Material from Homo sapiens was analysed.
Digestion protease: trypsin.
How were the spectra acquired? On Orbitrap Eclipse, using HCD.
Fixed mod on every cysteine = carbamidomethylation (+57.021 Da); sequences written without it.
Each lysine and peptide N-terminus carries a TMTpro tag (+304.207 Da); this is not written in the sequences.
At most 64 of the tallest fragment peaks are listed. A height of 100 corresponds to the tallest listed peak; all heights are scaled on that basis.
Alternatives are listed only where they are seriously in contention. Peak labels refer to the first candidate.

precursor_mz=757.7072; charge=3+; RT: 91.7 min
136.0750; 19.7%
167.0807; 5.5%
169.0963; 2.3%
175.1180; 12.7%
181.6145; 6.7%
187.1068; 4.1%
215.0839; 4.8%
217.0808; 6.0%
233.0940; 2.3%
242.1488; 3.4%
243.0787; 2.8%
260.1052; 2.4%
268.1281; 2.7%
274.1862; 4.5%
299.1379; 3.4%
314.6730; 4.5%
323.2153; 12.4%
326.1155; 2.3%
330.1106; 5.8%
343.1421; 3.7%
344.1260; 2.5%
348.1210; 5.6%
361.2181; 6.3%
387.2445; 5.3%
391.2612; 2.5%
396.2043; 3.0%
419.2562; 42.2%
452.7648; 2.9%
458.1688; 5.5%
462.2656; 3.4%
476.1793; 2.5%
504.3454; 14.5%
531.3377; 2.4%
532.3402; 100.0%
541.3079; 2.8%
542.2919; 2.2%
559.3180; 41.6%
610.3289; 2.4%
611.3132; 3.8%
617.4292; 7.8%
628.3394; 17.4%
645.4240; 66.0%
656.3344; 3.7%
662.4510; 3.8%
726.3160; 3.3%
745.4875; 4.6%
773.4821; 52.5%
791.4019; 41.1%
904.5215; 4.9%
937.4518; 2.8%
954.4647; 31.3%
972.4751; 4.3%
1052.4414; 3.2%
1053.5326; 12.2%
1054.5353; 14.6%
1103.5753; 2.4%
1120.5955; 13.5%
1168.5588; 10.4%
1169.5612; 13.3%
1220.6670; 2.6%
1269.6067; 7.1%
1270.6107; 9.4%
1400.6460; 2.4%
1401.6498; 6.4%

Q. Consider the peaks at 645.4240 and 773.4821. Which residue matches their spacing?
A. The gap is 128.0581, which matches glutamine (Q), residue mass 128.0586.

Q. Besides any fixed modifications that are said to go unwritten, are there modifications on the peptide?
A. Yes, the peptide carries phosphorylation on S11.

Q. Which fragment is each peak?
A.
  175.1180 y1 +R
  274.1862 y2 +V
  361.2181 y3 +S
  462.2656 y4 +T
  559.3180 y5 +P
  726.3160 y6 +S[Phospho]
  1052.4414 y8 +YY
  419.2562 b1 +N
  532.3402 b2 +L
  645.4240 b3 +L
  773.4821 b4 +Q
  904.5215 b5 +M
  1120.5955 b7 +TD
  541.3079 y5-H2O
  542.2919 y5-NH3
  628.3394 y6-H3PO4
  314.6730 y6-H3PO4^2
  791.4019 y7-H3PO4
  396.2043 y7-H3PO4^2
  954.4647 y8-H3PO4
  1053.5326 y9-H3PO4
  1168.5588 y10-H3PO4
  1269.6067 y11-H3PO4
  1400.6460 y12-H3PO4
  1103.5753 b7-NH3
  391.2612 a1
  504.3454 a2
  617.4292 a3
  745.4875 a4
  169.0963 internal-SV-H2O
  187.1068 internal-SV
  215.0839 internal-MT-H2O
  217.0808 internal-TD
  233.0940 internal-MT
  242.1488 internal-LQ
  260.1052 internal-QM
  330.1106 internal-MTD-H2O
  348.1210 internal-MTD
  476.1793 internal-QMTD
  136.0750 imm(Y)
  1054.5353 y9-H3PO4 M+1
  1169.5612 y10-H3PO4 M+1
  1270.6107 y11-H3PO4 M+1

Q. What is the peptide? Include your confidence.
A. NLLQMTDVYYS[Phospho]PTSVR
ID confidence: 0.99
Also possible: none in contention